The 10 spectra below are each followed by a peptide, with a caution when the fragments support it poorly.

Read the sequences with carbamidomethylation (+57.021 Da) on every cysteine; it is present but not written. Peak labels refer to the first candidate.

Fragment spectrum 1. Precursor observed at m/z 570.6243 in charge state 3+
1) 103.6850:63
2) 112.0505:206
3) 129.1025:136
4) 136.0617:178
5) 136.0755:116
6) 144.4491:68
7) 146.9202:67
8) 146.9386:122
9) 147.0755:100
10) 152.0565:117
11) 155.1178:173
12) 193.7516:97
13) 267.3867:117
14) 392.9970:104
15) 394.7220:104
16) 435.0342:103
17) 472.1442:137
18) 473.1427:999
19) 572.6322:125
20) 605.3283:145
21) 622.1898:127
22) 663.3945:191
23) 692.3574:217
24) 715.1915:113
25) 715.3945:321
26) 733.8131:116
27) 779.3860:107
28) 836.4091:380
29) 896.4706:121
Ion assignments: 605.3283 is y5 | 692.3574 is y6 | 779.3860 is y7 | 836.4091 is y8 | 715.3945 is y14 2+ | 663.3945 is b7-H3PO4
Match: S[+79.9663]IGRLPGLGSSTESLR (prob. 90%)

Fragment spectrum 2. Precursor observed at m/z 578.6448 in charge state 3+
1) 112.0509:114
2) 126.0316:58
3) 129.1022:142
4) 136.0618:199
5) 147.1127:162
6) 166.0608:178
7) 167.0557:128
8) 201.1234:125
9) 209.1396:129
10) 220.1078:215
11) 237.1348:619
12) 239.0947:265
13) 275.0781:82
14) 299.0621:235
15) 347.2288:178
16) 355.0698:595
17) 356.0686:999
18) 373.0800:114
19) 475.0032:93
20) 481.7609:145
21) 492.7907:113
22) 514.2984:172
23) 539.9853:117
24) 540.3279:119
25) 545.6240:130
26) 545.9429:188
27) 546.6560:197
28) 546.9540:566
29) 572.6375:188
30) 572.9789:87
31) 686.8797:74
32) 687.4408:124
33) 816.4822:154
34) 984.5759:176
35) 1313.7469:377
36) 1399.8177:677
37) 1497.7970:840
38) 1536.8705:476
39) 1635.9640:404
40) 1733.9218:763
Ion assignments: 147.1127 is y1 | 347.2288 is y3 | 687.4408 is y6 | 816.4822 is y7 | 1497.7970 is y13 | 545.6240 is y14 3+ | 237.1348 is b2 | 129.1022 is y1-H2O | 984.5759 is y9-H3PO4 | 492.7907 is y9-H3PO4 2+ | 1399.8177 is y13-H3PO4 | 1536.8705 is y14-H3PO4 | 209.1396 is a2 | 572.6375 is precursor-H2O 3+ | 1733.9218 is precursor
Match: VHSLSKS[+79.9663]VEQLVTVK (prob. 90%); alternatively VHSLS[+79.9663]KSVEQLVTVK (prob. 5%)
The fragments leave the site open.

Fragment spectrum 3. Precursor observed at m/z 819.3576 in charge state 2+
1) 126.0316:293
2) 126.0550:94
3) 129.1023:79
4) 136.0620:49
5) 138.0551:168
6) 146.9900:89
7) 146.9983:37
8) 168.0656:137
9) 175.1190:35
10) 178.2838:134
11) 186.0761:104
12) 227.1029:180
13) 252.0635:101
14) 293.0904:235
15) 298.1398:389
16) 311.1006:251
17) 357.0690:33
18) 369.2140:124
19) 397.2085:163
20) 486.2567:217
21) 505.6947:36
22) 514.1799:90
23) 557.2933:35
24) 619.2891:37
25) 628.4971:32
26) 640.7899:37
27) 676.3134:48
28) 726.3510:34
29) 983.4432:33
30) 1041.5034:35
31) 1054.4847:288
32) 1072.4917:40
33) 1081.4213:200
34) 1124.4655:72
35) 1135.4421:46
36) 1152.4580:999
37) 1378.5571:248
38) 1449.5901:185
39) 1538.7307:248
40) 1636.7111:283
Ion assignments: 486.2567 is y5 | 557.2933 is y6 | 505.6947 is b8 2+ | 1081.4213 is b9 | 1152.4580 is b10 | 1378.5571 is b12 | 1449.5901 is b13 | 983.4432 is b9-H3PO4 | 1054.4847 is b10-H3PO4 | 1135.4421 is b10-NH3 | 640.7899 is b12-H3PO4 2+ | 676.3134 is b13-H3PO4 2+ | 1124.4655 is a10 | 298.1398 is internal-APE | 397.2085 is internal-PEAV
Match: HRGS[+79.9663]YTNNAAPEAVA (prob. 55%); alternatively HRGSYT[+79.9663]NNAAPEAVA (prob. 35%)
The fragments leave the site open.

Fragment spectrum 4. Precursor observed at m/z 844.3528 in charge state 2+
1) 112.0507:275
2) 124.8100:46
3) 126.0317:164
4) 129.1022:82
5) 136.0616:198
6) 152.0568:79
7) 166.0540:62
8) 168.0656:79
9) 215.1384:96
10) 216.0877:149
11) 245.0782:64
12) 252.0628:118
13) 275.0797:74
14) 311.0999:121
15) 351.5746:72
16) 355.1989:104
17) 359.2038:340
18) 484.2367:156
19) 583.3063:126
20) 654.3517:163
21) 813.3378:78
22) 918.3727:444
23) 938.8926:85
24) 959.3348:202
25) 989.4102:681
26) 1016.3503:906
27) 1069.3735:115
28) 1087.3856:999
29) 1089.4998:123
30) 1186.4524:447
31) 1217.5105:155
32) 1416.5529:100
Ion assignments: 359.2038 is y3 | 959.3348 is y8 | 1016.3503 is y9 | 1087.3856 is y10 | 1186.4524 is y11 | 1416.5529 is y13 | 918.3727 is y9-H3PO4 | 989.4102 is y10-H3PO4 | 1069.3735 is y10-H2O | 1217.5105 is y12-H3PO4 | 355.1989 is b4-H2O | 484.2367 is b5-H2O | 583.3063 is b6-H2O | 654.3517 is b7-H2O | 215.1384 is internal-TL
Match: GTLTEVAGSDCAS[+79.9663]PSR (prob. 85%); alternatively other (prob. 15%)

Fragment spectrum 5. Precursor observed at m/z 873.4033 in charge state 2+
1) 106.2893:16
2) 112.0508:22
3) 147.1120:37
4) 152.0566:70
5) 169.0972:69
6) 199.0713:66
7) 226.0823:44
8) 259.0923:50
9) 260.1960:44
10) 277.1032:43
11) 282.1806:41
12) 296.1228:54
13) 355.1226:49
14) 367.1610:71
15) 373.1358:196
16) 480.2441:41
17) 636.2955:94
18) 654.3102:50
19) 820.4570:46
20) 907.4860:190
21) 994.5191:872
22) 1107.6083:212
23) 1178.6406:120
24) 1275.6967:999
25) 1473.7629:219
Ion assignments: 147.1120 is y1 | 260.1960 is y2 | 820.4570 is y7 | 907.4860 is y8 | 994.5191 is y9 | 1107.6083 is y10 | 1178.6406 is y11 | 1275.6967 is y12 | 1473.7629 is y14-H3PO4 | 373.1358 is b4-H3PO4 | 654.3102 is b7-H3PO4 | 169.0972 is internal-PA | 282.1806 is internal-PAI
Match: SSS[+79.9663]EPAISSGQFDIIK (prob. 45%); alternatively S[+79.9663]SSEPAISSGQFDIIK (prob. 30%); alternatively SS[+79.9663]SEPAISSGQFDIIK (prob. 20%)
The fragments leave the site open.

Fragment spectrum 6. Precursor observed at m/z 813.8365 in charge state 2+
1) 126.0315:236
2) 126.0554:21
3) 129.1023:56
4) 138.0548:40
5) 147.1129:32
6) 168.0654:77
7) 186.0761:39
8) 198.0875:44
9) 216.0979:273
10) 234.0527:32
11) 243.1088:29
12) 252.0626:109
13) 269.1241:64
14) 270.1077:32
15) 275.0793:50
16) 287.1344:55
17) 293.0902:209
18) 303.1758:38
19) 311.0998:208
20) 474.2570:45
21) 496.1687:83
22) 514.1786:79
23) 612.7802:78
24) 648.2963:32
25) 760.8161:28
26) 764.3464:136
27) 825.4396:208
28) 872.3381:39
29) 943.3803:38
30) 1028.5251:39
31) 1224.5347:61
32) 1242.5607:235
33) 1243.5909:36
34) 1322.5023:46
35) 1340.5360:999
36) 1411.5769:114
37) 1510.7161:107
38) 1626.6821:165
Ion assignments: 147.1129 is y1 | 474.2570 is y4 | 872.3381 is y8 | 943.3803 is y9 | 1340.5360 is y13 | 1411.5769 is y14 | 216.0979 is b2 | 287.1344 is b3 | 129.1023 is y1-H2O | 1242.5607 is y13-H3PO4 | 198.0875 is b2-H2O | 269.1241 is b3-H2O | 270.1077 is b3-NH3
Match: NTAPGDQAGSSS[+79.9663]PTEK (prob. 60%); alternatively NTAPGDQAGSS[+79.9663]SPTEK (prob. 15%); alternatively NTAPGDQAGS[+79.9663]SSPTEK (prob. 15%)
The fragments leave the site open.

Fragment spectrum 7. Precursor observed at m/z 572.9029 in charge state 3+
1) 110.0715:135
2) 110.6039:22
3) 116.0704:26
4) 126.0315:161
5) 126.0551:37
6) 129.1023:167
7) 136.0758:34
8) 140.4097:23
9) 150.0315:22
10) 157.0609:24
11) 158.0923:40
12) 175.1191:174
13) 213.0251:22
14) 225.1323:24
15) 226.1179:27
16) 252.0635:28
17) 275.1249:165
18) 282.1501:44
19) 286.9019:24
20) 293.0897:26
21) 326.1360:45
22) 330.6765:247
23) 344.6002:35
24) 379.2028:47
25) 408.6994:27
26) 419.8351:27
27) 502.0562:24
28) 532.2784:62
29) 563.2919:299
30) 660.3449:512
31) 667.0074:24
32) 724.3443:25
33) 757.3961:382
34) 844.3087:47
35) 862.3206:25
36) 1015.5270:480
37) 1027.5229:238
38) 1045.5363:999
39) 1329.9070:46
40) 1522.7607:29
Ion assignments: 175.1191 is y1 | 563.2919 is y4 | 282.1501 is y4 2+ | 660.3449 is y5 | 330.6765 is y5 2+ | 757.3961 is y6 | 379.2028 is y6 2+ | 275.1249 is b2 | 158.0923 is y1-NH3 | 862.3206 is b8-H3PO4 | 226.1179 is internal-PQ | 110.0715 is immonium H | 136.0758 is immonium Y
Match: HHSMDQGS[+79.9663]PPPQYR (prob. 55%); alternatively HHS[+79.9663]MDQGSPPPQYR (prob. 35%)
The fragments leave the site open.

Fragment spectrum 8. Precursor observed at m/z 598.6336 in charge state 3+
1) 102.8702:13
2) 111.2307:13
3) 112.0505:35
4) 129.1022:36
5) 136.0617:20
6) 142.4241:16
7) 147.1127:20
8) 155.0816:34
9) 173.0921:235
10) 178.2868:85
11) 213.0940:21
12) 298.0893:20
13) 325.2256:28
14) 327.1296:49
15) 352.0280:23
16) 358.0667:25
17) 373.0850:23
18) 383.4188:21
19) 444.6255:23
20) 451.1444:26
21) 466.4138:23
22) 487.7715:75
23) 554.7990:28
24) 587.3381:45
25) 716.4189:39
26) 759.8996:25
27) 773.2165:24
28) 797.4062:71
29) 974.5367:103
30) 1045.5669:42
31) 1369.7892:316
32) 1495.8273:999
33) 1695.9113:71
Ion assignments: 147.1127 is y1 | 974.5367 is y8 | 487.7715 is y8 2+ | 1045.5669 is y9 | 587.3381 is y10 2+ | 1369.7892 is y12 | 797.4062 is y14 2+ | 129.1022 is y1-H2O | 759.8996 is y13-H2O 2+ | 1495.8273 is y14-H3PO4 | 327.1296 is b4-H3PO4 | 173.0921 is a2 | 325.2256 is internal-PVK
Match: AEGS[+79.9663]PVKAPM[+15.9949]TQIIQK (prob. 90%)

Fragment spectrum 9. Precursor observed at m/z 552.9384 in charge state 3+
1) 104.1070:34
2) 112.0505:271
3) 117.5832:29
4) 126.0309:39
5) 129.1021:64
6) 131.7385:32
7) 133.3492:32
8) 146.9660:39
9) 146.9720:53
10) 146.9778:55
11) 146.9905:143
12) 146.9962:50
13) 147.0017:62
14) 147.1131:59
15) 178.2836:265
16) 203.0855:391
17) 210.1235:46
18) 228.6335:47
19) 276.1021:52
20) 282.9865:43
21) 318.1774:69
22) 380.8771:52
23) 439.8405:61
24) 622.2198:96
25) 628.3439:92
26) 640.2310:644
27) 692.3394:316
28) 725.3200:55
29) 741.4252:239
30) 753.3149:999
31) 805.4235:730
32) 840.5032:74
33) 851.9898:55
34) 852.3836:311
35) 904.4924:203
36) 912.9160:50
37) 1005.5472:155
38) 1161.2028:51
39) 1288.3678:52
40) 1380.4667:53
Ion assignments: 147.1131 is y1 | 318.1774 is y3 | 692.3394 is y6 | 805.4235 is y7 | 904.4924 is y8 | 640.2310 is b6 | 753.3149 is b7 | 852.3836 is b8 | 129.1021 is y1-H2O | 628.3439 is y6-CH4SO | 741.4252 is y7-CH4SO | 622.2198 is b6-H2O | 725.3200 is a7 | 276.1021 is internal-M[+15.9949]Q
Match: DHADSNIVIM[+15.9949]QVGNK (prob. 90%)

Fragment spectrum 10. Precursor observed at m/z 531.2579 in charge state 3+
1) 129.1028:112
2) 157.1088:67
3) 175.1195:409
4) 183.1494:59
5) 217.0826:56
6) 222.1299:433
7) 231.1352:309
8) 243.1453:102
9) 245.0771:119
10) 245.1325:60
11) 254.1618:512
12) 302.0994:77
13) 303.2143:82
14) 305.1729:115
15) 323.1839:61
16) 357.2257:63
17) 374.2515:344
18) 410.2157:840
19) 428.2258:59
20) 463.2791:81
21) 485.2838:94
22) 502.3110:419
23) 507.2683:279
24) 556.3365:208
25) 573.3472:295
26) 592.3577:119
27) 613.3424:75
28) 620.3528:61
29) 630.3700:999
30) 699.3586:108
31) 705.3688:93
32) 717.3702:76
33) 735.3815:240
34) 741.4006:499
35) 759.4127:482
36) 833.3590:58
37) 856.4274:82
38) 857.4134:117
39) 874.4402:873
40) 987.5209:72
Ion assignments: 175.1195 is y1 | 303.2143 is y2 | 374.2515 is y3 | 502.3110 is y4 | 573.3472 is y5 | 630.3700 is y6 | 759.4127 is y7 | 874.4402 is y8 | 987.5209 is y9 | 254.1618 is b2 | 833.3590 is b7 | 157.1088 is y1-H2O | 357.2257 is y3-NH3 | 485.2838 is y4-NH3 | 243.1453 is y4-NH3 2+ | 613.3424 is y6-NH3 | 741.4006 is y7-H2O | 856.4274 is y8-H2O | 857.4134 is y8-NH3 | 323.1839 is b3-H3PO4 | 410.2157 is b4-H3PO4 | 507.2683 is b5-H3PO4 | 620.3528 is b6-H3PO4 | 735.3815 is b7-H3PO4 | 217.0826 is internal-DE-CO | 245.0771 is internal-DE | 302.0994 is internal-DEG
Match: RPS[+79.9663]SPLDEGAQAKR (prob. 50%); alternatively RPSS[+79.9663]PLDEGAQAKR (prob. 45%)
The fragments leave the site open.

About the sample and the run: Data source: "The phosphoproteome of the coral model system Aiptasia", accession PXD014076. The sample is from Exaiptasia diaphana. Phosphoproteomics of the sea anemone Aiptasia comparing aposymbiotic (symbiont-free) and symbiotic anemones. Protease used: trypsin. The peak lists were processed by MaxQuant, which moves fragments of known charge to their 1+ m/z.